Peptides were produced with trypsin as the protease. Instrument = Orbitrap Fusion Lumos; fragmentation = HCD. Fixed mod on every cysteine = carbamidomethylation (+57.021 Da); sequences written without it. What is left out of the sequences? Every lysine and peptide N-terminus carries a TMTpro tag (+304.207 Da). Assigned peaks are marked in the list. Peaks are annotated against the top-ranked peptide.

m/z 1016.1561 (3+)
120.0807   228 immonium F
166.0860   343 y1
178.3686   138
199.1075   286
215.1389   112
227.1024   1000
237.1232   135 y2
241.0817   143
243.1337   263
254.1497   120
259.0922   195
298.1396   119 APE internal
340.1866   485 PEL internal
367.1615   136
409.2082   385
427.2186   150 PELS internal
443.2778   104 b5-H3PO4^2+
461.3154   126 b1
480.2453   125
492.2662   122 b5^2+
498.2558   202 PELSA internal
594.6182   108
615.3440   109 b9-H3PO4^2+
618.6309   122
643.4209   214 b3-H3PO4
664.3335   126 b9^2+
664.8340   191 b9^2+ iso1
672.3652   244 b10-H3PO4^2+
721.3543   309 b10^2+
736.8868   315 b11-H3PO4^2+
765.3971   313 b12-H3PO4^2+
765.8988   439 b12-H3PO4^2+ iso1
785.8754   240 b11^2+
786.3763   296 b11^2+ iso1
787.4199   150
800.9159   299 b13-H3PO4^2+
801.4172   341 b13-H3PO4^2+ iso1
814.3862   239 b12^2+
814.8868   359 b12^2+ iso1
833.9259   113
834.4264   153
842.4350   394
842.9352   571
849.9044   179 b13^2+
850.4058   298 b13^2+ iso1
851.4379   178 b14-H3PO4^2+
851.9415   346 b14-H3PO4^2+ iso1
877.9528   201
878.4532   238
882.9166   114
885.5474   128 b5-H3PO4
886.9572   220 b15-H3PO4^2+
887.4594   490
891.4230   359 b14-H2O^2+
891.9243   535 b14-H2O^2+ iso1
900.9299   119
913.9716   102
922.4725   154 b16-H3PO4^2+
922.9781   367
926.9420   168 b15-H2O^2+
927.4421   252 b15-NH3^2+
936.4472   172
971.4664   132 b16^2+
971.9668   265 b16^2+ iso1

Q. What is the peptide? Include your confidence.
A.
1. RLS[+79.9663]LESEGANEGATAAPELSALEEAF (confident)

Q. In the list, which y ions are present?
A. y1 and y2.

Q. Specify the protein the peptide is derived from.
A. Tubulin polymerization-promoting protein (Tppp, Q7TQD2), residues 29 to 54.

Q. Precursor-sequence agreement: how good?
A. Against the calculated m/z of 1016.1574, the error is -1.3 ppm.

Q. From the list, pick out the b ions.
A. b1, b5, b9, b10, b11, b12, b13 and b16.